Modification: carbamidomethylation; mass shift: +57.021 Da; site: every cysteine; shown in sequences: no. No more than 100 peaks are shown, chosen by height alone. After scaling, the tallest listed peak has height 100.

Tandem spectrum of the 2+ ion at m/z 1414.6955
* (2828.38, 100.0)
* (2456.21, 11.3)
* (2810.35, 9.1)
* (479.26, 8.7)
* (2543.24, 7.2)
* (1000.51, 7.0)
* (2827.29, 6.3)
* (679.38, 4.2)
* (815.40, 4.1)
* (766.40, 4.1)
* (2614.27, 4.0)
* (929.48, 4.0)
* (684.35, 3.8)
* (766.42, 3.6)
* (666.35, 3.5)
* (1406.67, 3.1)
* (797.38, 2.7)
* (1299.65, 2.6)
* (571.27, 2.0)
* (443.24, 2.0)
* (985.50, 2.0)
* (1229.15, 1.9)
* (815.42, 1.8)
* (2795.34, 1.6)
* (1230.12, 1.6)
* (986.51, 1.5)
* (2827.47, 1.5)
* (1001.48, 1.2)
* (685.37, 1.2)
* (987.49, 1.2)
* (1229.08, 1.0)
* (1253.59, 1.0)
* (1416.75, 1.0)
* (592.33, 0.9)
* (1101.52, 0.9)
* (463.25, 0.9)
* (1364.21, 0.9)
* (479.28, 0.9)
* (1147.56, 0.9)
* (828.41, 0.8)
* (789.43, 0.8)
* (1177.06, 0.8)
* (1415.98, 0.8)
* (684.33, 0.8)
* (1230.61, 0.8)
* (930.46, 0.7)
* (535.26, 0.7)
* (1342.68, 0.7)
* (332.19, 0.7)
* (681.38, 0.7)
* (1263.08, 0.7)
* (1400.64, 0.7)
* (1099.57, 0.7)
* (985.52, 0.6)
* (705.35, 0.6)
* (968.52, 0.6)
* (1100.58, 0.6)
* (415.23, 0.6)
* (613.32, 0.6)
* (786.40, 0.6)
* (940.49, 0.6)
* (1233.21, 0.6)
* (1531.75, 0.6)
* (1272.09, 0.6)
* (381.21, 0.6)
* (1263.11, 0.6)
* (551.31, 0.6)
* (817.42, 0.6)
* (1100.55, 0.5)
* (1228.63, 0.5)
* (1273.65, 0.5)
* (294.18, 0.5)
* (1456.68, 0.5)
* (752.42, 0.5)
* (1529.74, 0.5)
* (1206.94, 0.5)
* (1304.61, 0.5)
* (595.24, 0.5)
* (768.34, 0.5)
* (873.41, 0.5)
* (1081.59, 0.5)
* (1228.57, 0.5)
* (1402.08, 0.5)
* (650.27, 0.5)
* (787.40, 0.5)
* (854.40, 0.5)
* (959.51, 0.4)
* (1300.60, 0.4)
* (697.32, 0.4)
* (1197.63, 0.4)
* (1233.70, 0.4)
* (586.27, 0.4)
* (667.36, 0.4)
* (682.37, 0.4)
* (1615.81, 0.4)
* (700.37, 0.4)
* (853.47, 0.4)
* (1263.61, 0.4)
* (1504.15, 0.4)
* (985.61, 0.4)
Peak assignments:
332.19 → y3
443.24 → internal PTIM
479.26 → y4
571.27 → b6
666.35 → b7-18
679.38 → y6
684.35 → b7
766.42 → y7
787.40 → a8
797.38 → b8-18
815.40 → b8
854.40 → b9-18
929.48 → y8
985.50 → b10
986.51 → b10 13C
1000.51 → y9
1099.57 → y10
1100.55 → b11
1228.63 → y23(2+)
1263.11 → y24-18(2+)
1263.61 → y24-18(2+) 13C
2456.21 → y23
2543.24 → y24
2614.27 → y25
2828.38 → precursor
Leading candidate: DVASPTIMGLDSNNLSNVAYSSIFANK, 90%
Mods: none
Explained intensity: 70%
Bonds covered: 15 of 26
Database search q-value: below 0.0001

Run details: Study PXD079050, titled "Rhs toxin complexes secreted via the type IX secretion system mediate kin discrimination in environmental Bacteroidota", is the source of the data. This sample is of Chryseobacterium nematophagum origin. Conditions of this sample: material: culture supernatant (secreted proteins); time: overnight culture; extract: TCA precipitation. The enzyme used for digestion was trypsin. Source instrument: timsTOF HT.